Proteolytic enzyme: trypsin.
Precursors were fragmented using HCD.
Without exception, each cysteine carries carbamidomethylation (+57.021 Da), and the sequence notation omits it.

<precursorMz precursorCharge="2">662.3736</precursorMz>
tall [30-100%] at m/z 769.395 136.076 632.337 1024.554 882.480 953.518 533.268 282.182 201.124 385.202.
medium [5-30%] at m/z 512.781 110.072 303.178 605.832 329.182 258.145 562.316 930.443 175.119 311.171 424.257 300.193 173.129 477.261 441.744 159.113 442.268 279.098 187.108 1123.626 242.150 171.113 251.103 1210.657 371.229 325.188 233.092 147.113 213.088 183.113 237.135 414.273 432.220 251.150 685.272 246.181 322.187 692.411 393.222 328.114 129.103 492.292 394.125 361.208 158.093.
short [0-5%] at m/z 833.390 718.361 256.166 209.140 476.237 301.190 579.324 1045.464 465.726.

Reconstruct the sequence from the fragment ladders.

For the precursor at m/z 662.3736 in charge state 2+, the neutral mass is 1322.733 Da.

y series, reading in from the C-terminus, initial value water plus a proton (19.018):
y1 175.119: +156.101 = R
y 303.178: +128.059 = perhaps Q, or A + G (order unknown)
y 432.220: +129.042 = E
y 533.268: +101.048 = T
y 632.337: +99.069 = V
y 769.395: +137.058 = H
y 882.480: +113.085 = L/I
y 953.518: +71.038 = A
y 1024.554: +71.036 = A
y 1123.626: +99.072 = V
y 1210.657: +87.031 = S
MH+ minus the last y ion: 113.08 = L/I

Reading from the N-terminal end, the b series starts at a proton (1.007):
b2 201.124: +200.117 = perhaps L/I + S, or T + V (order unknown)
b3 300.193: +99.069 = V
b4 371.229: +71.036 = A
b5 442.268: +71.039 = A
b7 692.411: +250.143 = perhaps H + L/I (order unknown)

That gives LSVAALHVTE(128.059 Da)R; these steps do not settle the rest. L is written for L/I.

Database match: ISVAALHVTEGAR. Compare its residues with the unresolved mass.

128.059 = GA (calculated 128.059)
Its calculated mass is 1322.731 Da, and the precursor gives 1322.733.

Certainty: 0.99
Peak identities:
mz,ion
110.072,immonium H
158.093,y1-NH3
159.113,internal-SV-CO
171.113,internal-VA
173.129,a2
175.119,y1
183.113,b2-H2O
187.108,internal-SV
201.124,b2
209.140,internal-HV-CO
237.135,internal-HV
242.150,internal-VAA
251.150,internal-LH
256.166,internal-AAL
258.145,internal-SVA
282.182,b3-H2O
300.193,b3
303.178,y3
322.187,internal-ALH
329.182,internal-SVAA
371.229,b4
385.202,y7²⁺
393.222,internal-AALH
414.273,a5
424.257,b5-H2O
432.220,y4
441.744,y8²⁺
442.268,b5
477.261,y9²⁺
512.781,y10²⁺
533.268,y5
562.316,y11²⁺
605.832,y12²⁺
632.337,y6
692.411,b7
769.395,y7
882.480,y8
953.518,y9
1024.554,y10
1123.626,y11
1210.657,y12
Apparently also in the isolation window: YDDPDLEDDVK (2+), giving y1 147.113, y2 246.181, b2 279.098, y3 361.208, b3 394.125, y4 476.237, y6 718.361, y7 833.390, y8 930.443, y9 1045.464